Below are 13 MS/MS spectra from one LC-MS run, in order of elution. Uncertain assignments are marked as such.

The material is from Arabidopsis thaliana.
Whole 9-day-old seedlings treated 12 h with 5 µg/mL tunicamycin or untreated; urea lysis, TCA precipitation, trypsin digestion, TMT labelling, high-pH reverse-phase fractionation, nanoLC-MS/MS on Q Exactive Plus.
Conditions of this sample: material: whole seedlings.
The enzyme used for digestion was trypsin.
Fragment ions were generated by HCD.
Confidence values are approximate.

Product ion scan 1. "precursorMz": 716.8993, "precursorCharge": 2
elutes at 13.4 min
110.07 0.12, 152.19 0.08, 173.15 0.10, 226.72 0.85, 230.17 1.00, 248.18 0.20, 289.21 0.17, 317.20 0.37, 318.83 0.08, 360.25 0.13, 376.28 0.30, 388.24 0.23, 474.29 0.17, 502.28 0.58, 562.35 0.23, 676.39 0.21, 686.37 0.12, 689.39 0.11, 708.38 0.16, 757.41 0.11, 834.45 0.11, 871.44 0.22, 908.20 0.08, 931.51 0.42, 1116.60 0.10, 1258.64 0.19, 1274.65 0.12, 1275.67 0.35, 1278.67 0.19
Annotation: 376.28 (y1), 562.35 (y2), 676.39 (y3), 834.45 (y5), 931.51 (y6), 1116.60 (y8), 317.20 (b1), 388.24 (b2), 502.28 (b3), 686.37 (b5), 757.41 (b6), 871.44 (b7), 289.21 (a1), 360.25 (a2), 474.29 (a3), 708.38 (prec-17(2+)), 230.17 (intact tag)
Candidate: (+229.16)-SANPSANWK(+229.16), probability 0.99
PTMs: a TMT 6/10/11-plex tag on the N-terminus and a TMT 6/10/11-plex tag on K9
Bond coverage: 8 of 8
Order not shown by the fragments: none

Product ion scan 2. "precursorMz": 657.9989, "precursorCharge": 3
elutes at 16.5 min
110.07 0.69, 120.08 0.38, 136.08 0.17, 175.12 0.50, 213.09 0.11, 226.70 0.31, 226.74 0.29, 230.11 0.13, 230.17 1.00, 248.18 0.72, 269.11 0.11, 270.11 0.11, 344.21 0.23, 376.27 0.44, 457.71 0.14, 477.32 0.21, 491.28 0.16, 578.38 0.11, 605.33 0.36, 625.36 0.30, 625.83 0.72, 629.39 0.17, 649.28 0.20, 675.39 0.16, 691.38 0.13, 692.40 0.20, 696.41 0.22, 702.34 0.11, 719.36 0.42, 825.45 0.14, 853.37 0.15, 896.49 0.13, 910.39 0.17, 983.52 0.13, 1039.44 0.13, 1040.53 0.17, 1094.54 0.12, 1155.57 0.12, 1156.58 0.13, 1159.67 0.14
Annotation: 175.12 (y1), 625.36 (y5), 696.41 (y6), 825.45 (y7), 896.49 (y8), 983.52 (y9), 1040.53 (y10), 1155.57 (y11), 344.21 (b1), 491.28 (b2), 605.33 (b3), 719.36 (b4), 702.34 (b4-17), 270.11 (PN(+0.98)G internal), 110.07 (immonium H), 120.08 (immonium F), 230.17 (intact tag), 1156.58 (y11 isotope)
Candidate: (+229.16)-NFNNPN(+0.98)GSAEASLHIR via the M+1 peak, probability 0.90
PTMs: a TMT 6/10/11-plex tag on the N-terminus and deamidation on N6
Bond coverage: 12 of 15
Order not shown by the fragments: S12-I15

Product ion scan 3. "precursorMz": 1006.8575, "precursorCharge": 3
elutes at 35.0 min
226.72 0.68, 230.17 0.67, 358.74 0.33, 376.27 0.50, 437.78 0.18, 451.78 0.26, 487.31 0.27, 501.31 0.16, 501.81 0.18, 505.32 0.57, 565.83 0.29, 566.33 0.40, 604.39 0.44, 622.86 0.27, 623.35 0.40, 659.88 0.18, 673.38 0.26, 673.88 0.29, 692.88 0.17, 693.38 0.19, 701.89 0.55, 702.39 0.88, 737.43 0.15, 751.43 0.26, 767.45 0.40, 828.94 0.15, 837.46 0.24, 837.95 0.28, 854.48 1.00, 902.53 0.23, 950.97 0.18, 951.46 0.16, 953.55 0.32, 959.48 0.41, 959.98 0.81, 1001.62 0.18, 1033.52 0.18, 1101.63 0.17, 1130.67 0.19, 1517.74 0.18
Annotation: 376.27 (y1), 505.32 (y2), 604.39 (y3), 767.45 (y4), 854.48 (y5), 953.55 (y6), 358.74 (b2(2+)), 451.78 (b3(2+)), 1001.62 (b4), 501.31 (b4(2+)), 1130.67 (b5), 565.83 (b5(2+)), 622.86 (b6(2+)), 673.38 (b7(2+)), 701.89 (b8(2+)), 751.43 (b9(2+)), 837.46 (b11(2+)), 959.48 (b13(2+)), 487.31 (y2-18), 692.88 (b8-18(2+)), 693.38 (b8-17(2+)), 828.94 (b11-17(2+)), 950.97 (b13-17(2+)), 230.17 (intact tag), 501.81 (b4(2+) isotope), 566.33 (b5(2+) isotope), 623.35 (b6(2+) isotope), 673.88 (b7(2+) isotope), 702.39 (b8(2+) isotope), 837.95 (b11(2+) isotope), 951.46 (b13-17(2+) isotope), 959.98 (b13(2+) isotope)
Candidate: (+229.16)-K(+229.16)EWVENTGVGDEDFVSYVEK(+229.16) via the M+1 peak, probability 0.99
PTMs: a TMT 6/10/11-plex tag on the N-terminus, a TMT 6/10/11-plex tag on K1 and a TMT 6/10/11-plex tag on K20
Bond coverage: 16 of 19
Order not shown by the fragments: K1-E2, G10-D11, E12-D13

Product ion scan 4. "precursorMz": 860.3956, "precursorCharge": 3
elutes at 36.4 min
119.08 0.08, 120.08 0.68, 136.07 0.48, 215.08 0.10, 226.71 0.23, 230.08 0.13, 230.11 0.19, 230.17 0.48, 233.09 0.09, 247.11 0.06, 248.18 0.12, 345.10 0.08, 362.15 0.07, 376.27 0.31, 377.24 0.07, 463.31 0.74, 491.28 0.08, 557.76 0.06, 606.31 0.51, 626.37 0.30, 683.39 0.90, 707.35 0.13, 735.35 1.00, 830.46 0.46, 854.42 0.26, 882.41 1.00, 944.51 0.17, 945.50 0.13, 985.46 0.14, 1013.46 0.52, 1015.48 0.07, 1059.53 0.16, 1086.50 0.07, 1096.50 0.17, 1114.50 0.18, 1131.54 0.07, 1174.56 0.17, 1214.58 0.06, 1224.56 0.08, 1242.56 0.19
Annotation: 376.27 (y1), 463.31 (y2), 626.37 (y3), 683.39 (y4), 830.46 (y5), 1059.53 (y7), 1174.56 (y8), 377.24 (b1), 491.28 (b2), 606.31 (b3), 735.35 (b4), 882.41 (b5), 1013.46 (b6), 1114.50 (b7), 1242.56 (b8), 1096.50 (b7-18), 707.35 (a4), 854.42 (a5), 985.46 (a6), 1086.50 (a7), 215.08 (MT-18 internal), 230.08 (ND internal), 230.11 (TQ internal), 233.09 (MT internal), 345.10 (DNN(+0.98) internal), 120.08 (immonium F), 136.07 (immonium Y), 230.17 (intact tag)
Candidate: (+229.16)-FNDEFMTQYDNN(+0.98)FGYSK(+229.16), probability 0.50 / (+229.16)-FNDEFMTQYDN(+0.98)NFGYSK(+229.16), probability 0.45
Positional isomers that this scan does not fully resolve.

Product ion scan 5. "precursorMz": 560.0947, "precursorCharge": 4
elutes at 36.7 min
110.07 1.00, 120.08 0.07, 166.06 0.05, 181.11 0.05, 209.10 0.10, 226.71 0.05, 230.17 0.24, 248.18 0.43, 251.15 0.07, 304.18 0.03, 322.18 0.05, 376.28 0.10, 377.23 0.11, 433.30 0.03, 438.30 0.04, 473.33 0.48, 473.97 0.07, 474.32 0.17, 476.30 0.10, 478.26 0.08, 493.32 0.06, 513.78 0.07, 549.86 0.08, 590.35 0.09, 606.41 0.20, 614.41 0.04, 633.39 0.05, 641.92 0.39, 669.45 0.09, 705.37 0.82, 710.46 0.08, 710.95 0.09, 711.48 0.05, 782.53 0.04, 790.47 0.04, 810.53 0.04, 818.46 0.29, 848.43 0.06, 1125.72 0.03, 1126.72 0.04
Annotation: 376.28 (y1), 473.33 (y2), 478.26 (y7(2+)), 513.78 (y8(2+)), 493.32 (b4(2+)), 549.86 (b5(2+)), 606.41 (b6(2+)), 641.92 (b7(2+)), 790.47 (b10(2+)), 230.17 (intact tag), 474.32 (y2 isotope)
Candidate: (+229.16)-RLEK(+229.16)LIAE(-18.01)ADANPK(+229.16), probability 0.50 / (+229.16)-RLEK(+229.16)LIAEAD(-18.01)ANPK(+229.16), probability 0.40
Positional isomers that this scan does not fully resolve.

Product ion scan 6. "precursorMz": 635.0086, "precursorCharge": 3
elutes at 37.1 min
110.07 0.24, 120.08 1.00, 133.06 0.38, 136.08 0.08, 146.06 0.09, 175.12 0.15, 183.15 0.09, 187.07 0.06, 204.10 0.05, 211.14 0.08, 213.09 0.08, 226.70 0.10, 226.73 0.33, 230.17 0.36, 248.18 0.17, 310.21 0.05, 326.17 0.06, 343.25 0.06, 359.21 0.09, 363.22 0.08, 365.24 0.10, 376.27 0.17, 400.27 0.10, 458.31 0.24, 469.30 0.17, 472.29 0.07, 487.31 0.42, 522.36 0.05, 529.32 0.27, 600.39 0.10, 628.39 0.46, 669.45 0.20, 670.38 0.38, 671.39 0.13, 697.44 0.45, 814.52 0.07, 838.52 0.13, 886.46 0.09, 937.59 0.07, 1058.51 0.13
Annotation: 175.12 (y1), 458.31 (y4), 670.38 (y6), 886.46 (y8), 1058.51 (y10), 400.27 (b2), 487.31 (b3), 697.44 (b5), 469.30 (b3-18), 669.45 (a5), 183.15 (PL-28 internal), 211.14 (PL internal), 213.09 (PD internal), 326.17 (PDL internal), 120.08 (immonium F), 230.17 (intact tag), 671.39 (y6 isotope)
Candidate: (+229.16)-GISPLFGDSEPDLAVR via the M+1 peak, probability 0.99
PTMs: a TMT 6/10/11-plex tag on the N-terminus
Bond coverage: 8 of 15
Order not shown by the fragments: G1-I2, P4-L5, G7-D8, S9-E10, P11-D12, L13-V15

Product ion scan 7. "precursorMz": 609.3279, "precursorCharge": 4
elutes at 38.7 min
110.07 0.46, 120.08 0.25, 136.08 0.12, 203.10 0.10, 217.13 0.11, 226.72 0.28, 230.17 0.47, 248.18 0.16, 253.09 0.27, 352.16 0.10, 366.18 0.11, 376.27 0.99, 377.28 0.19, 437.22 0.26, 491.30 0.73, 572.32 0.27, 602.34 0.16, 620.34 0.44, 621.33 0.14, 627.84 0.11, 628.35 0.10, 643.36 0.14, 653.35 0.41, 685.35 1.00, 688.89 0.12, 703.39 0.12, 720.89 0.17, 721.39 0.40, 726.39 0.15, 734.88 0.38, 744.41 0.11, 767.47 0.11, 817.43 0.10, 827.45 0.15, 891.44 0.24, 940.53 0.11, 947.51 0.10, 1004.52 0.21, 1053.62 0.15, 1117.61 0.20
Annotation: 376.27 (y1), 491.30 (y2), 620.34 (y3), 721.39 (y4), 621.33 (y14(3+)), 572.32 (b3), 643.36 (b4), 744.41 (b5), 891.44 (b6), 1004.52 (b7), 1117.61 (b8), 627.84 (b9(2+)), 685.35 (b10(2+)), 734.88 (b11(2+)), 602.34 (y3-18), 703.39 (y4-18), 947.51 (y6-18), 726.39 (b5-18), 827.45 (b6-64), 940.53 (b7-64), 1053.62 (b8-64), 253.09 (HD internal), 352.16 (HDV internal), 366.18 (LHD internal), 110.07 (immonium H), 120.08 (immonium F), 230.17 (intact tag), 377.28 (y1 isotope)
Candidate: (+229.16)-NIDATM(+15.99)ILHDVPFTEDK(+229.16) via the M+1 peak, probability 0.90
PTMs: a TMT 6/10/11-plex tag on the N-terminus, oxidation on M6 and a TMT 6/10/11-plex tag on K17
Bond coverage: 13 of 16
Order not shown by the fragments: N1-D3, P12-F13

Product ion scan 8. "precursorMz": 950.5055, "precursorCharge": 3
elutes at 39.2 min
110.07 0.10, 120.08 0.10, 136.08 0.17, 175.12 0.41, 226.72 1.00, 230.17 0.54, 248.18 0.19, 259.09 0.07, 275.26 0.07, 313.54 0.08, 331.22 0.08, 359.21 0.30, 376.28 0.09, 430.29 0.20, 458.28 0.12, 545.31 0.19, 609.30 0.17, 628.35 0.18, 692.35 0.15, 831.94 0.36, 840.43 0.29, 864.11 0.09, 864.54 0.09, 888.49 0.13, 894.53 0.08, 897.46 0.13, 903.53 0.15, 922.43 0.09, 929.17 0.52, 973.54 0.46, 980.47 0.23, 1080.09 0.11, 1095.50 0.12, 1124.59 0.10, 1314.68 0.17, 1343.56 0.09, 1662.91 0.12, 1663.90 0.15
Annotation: 175.12 (y1), 609.30 (y5), 980.47 (y8), 1095.50 (y9), 1662.91 (y12), 831.94 (y12(2+)), 888.49 (y13(2+)), 973.54 (y15(2+)), 359.21 (b1), 458.28 (b2), 545.31 (b3), 692.35 (b4), 628.35 (b4-64), 331.22 (a1), 430.29 (a2), 259.09 (EE internal), 136.08 (immonium Y), 230.17 (intact tag), 1663.90 (y12 isotope)
Candidate: (+229.16)-EVSM(+15.99)PNGLLPLK(+229.16)DIEEVGYDR via the M+1 peak, probability 0.50 / (+229.16)-EVSM(+15.99)PN(+0.98)GLLPLK(+229.16)DIEEVGYDR, probability 0.50
The 1 Da shift has two readings: isotope or deamidation.

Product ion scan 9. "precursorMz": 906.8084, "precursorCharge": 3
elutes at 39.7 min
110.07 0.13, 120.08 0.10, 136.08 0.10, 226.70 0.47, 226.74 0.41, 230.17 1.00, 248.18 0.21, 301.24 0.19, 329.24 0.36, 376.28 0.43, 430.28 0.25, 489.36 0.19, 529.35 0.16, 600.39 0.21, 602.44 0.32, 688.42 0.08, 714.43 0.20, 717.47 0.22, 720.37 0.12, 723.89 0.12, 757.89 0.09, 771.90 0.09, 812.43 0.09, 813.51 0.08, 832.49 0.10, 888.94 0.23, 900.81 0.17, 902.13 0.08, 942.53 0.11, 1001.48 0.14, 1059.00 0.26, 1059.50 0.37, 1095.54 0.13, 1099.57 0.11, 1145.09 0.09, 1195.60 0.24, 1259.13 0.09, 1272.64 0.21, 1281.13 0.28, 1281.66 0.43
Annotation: no ion series assigned
Candidate: unidentified

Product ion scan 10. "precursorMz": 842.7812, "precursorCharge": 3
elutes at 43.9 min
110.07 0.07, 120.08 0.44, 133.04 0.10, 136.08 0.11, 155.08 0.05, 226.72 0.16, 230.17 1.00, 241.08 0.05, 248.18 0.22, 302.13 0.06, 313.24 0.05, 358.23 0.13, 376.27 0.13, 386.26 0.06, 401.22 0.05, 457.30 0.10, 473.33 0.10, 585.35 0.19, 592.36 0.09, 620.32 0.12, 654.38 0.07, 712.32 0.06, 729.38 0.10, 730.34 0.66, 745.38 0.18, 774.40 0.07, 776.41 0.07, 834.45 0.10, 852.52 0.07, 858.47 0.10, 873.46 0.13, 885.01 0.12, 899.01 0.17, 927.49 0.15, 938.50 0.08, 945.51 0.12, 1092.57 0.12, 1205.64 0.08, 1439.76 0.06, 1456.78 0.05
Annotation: 302.13 (y3), 730.34 (y7), 358.23 (b1), 457.30 (b2), 585.35 (b3), 745.38 (b4), 858.47 (b5), 945.51 (b6), 1092.57 (b7), 1205.64 (b8), 1439.76 (b10), 899.01 (b11(2+)), 712.32 (y7-18), 927.49 (b6-18), 592.36 (AYK(+229.16) internal), 120.08 (immonium F), 133.04 (immonium C(cam)), 136.08 (immonium Y), 230.17 (intact tag)
Candidate: (+229.16)-QVQC(+57.02)ISFIAYK(+229.16)PPSFT(-18.01)EA, probability 0.50 / (+229.16)-QVQC(+57.02)ISFIAYK(+229.16)PPSFTE(-18.01)A, probability 0.20 / (+229.16)-QVQC(+57.02)ISFIAYK(+229.16)PPS(-18.01)FTEA, probability 0.20
Positional isomers that this scan does not fully resolve.

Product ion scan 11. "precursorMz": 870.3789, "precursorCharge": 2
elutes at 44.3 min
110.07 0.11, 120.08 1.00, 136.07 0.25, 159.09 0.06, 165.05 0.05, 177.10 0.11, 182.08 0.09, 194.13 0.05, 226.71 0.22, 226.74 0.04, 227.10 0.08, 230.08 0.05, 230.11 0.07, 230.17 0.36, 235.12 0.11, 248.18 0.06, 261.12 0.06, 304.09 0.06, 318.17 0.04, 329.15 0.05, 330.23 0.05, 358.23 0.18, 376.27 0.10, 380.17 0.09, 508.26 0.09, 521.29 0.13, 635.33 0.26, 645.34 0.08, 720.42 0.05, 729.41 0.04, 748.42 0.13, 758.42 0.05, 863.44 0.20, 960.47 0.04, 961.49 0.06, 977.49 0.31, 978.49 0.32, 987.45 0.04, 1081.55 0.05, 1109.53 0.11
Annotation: 182.08 (y1), 329.15 (y2), 358.23 (b1), 521.29 (b2), 635.33 (b3), 748.42 (b4), 863.44 (b5), 977.49 (b6), 330.23 (a1), 720.42 (a4), 230.08 (DN internal), 304.09 (MDG internal), 120.08 (immonium F), 136.07 (immonium Y), 230.17 (intact tag), 978.49 (b6 isotope)
Candidate: (+229.16)-QYNLDNMMDGFY, probability 0.99
PTMs: a TMT 6/10/11-plex tag on the N-terminus
Bond coverage: 8 of 11
Order not shown by the fragments: M7-G10

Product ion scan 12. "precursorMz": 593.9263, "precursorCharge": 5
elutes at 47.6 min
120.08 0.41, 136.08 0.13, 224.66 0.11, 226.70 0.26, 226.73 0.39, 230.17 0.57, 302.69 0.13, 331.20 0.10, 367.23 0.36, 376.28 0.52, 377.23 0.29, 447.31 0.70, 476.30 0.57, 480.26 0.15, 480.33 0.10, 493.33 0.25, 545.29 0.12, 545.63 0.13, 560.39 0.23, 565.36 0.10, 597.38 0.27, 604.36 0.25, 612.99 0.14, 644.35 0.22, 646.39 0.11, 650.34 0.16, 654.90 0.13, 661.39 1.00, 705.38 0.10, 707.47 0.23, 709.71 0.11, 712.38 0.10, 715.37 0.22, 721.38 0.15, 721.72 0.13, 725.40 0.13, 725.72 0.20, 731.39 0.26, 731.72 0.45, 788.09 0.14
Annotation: 376.28 (y1), 447.31 (y2), 560.39 (y3), 597.38 (y6(2+)), 654.90 (y7(2+)), 650.34 (y13(3+)), 712.38 (y15(3+)), 731.39 (y16(3+)), 788.09 (y18(3+)), 377.23 (b1), 476.30 (b2), 604.36 (b3), 661.39 (b4), 646.39 (y7-17(2+)), 644.35 (b4-17), 120.08 (immonium F), 230.17 (intact tag), 731.72 (y16(3+) isotope)
Candidate: (+229.16)-FVQGLGSVLSDSSLDK(+229.16)EFIAK(+229.16) with a calcium ion in place of two protons (+37.947 Da) (unlocalised), probability 0.90

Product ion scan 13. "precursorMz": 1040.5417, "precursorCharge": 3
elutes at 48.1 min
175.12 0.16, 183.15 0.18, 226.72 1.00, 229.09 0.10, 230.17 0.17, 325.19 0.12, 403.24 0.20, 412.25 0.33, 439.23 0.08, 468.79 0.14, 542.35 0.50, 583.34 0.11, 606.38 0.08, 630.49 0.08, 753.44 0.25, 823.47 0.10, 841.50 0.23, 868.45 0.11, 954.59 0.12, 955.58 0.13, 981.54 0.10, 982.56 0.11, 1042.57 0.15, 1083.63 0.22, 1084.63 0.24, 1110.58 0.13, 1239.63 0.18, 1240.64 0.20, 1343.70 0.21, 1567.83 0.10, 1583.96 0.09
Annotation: 175.12 (y1), 583.34 (y5), 753.44 (y7), 868.45 (y8), 981.54 (y9), 1110.58 (y10), 1239.63 (y11), 542.35 (b3), 841.50 (b6), 954.59 (b7), 1083.63 (b8), 1343.70 (b10), 229.09 (NN internal), 325.19 (PIN internal), 439.23 (PINN internal), 230.17 (intact tag), 955.58 (b7 isotope), 1084.63 (b8 isotope), 1240.64 (y11 isotope)
Candidate: (+229.16)-IAQPTTLEMEPINNVEELDAVLSHAR, probability 0.90
PTMs: a TMT 6/10/11-plex tag on the N-terminus
Bond coverage: 12 of 25
Order not shown by the fragments: I1-Q3, P4-T6, M9-E10, P11-V15, A20-V21, L22-A25